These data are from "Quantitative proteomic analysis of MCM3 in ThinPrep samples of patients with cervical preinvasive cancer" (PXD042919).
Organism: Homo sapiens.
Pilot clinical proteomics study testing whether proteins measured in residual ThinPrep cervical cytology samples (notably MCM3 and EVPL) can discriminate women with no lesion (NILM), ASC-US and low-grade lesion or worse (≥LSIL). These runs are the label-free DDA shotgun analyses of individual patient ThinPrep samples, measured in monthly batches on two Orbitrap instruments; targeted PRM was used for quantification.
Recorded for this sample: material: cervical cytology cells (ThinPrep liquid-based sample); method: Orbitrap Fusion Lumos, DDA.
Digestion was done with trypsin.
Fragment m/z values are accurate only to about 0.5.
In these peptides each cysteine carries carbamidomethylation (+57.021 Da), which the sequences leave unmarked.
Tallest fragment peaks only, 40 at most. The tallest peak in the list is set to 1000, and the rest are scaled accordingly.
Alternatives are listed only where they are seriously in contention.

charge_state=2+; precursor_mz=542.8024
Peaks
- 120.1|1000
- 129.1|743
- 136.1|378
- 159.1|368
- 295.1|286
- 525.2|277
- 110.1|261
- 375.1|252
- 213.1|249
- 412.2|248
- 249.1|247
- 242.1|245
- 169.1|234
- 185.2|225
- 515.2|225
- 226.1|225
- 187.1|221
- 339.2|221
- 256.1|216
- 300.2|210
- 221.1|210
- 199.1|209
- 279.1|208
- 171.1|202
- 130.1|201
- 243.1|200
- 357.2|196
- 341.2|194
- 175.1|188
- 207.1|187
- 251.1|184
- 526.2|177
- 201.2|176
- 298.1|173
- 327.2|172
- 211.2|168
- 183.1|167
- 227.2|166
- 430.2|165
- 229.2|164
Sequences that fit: {"GALQNIIPAST": "very strong"}
Modifications: none; Share of listed intensity explained: 24%; Cleavages seen: 5 of 10; Protein match: Glyceraldehyde-3-phosphate dehydrogenase (GAPDH, P04406); Residues: 201-211; Peptide ends: one end was not made by the enzyme
Fragment annotation: y1 = 120.1, b2 = 129.1, y2 = 207.1, b3 = 242.1, y4 = 375.1